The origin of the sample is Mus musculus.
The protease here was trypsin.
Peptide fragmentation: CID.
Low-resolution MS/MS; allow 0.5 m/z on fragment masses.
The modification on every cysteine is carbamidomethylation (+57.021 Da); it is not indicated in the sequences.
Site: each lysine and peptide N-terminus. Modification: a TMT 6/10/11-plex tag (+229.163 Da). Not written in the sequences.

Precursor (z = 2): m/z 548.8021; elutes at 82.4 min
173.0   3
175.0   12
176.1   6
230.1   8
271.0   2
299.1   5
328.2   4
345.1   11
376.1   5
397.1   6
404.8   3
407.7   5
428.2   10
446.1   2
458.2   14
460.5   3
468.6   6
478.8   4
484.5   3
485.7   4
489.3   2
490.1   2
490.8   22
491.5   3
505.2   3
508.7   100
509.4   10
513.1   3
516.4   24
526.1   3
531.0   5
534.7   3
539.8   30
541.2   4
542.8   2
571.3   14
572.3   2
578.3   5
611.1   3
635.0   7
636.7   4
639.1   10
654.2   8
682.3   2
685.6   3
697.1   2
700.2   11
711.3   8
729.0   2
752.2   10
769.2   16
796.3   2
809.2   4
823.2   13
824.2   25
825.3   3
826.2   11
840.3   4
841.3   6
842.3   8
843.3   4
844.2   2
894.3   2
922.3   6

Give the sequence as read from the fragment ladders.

Precursor at m/z 548.8021 and 2+, hence neutral mass 1095.590 Da.

y series read C-terminus first; origin at water plus a proton (19.018):
y1 175.0: +156.0 = R
y3 345.1: +170.1 = perhaps A + V, or G + L/I (order unknown)
y4 458.2: +113.1 = L/I
y5 571.3: +113.1 = L/I
y6 700.2: +128.9 = E
From the final y ion to the whole peptide (MH+): 396.4 = residues left unassigned

b ions in order from the N-terminus, measured from a proton (1.007):
b? 397.1: +396.1 = residues left unassigned
b? 526.1: +129.0 = E
b? 639.1: +113.0 = L/I
b? 752.2: +113.1 = L/I
b? 809.2: +57.0 = G
b? 922.3: +113.1 = L/I
Subtracting water and the last b ion from MH+: 156.3 = R

Combined: [gap 396.1]ELLGLR. These steps give only the mass of each gap. Any L could be I.

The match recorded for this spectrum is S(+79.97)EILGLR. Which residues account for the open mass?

- (+229.16)-S(+79.97): calculated 396.161, observed 396.1
Whole peptide: calculated 1095.589 Da, measured 1095.590.

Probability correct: 99%
Fragment assignments: y1 = 175.0, y3-NH3 = 328.2, y3 = 345.1, b1 = 397.1, b2-H3PO4 = 428.2, y4 = 458.2, b2 = 526.1, prec-H2O^2+ = 539.8, b3-H3PO4 = 541.2, y5 = 571.3, y5 M+1 = 572.3, a3 = 611.1, b3 = 639.1, b4-H3PO4 = 654.2, y6-H2O = 682.3, y6 = 700.2, b5-H3PO4 = 711.3, b4 = 752.2, b5 = 809.2, b6-H3PO4 = 824.2, b6-H3PO4 M+1 = 825.3, b6 = 922.3